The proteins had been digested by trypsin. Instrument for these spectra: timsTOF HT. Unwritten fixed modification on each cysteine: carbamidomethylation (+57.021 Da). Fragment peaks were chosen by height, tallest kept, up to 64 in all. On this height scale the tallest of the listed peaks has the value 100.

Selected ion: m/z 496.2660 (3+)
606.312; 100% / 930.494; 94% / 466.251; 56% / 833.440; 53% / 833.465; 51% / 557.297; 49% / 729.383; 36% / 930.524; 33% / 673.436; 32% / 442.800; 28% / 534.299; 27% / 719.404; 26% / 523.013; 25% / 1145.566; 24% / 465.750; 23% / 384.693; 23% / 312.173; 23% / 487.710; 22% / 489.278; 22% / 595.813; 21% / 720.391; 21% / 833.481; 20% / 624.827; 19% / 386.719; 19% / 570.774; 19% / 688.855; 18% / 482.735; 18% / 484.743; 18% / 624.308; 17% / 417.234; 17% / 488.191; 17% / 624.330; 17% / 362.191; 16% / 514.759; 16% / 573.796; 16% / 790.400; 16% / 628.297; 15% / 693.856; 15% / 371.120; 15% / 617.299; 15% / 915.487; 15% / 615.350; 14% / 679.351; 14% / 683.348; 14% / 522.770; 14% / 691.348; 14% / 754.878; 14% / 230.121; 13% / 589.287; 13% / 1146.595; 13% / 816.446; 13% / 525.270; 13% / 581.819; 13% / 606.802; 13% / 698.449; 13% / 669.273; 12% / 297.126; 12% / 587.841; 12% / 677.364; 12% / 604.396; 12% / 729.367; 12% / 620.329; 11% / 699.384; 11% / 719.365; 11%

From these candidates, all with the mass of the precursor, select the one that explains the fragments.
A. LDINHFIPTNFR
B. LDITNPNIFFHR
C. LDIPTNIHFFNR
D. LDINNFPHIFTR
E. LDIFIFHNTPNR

Chosen: B (LDITNPNIFFHR).

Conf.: confident, 99%
Peak labels: 606.312 is y4, 930.494 is y7, 833.440 is y6, 557.297 is b5, 719.404 is y5, 1145.566 is y9, 465.750 is y7(2+), 312.173 is y2, 522.770 is y8(2+), 589.287 is y4-17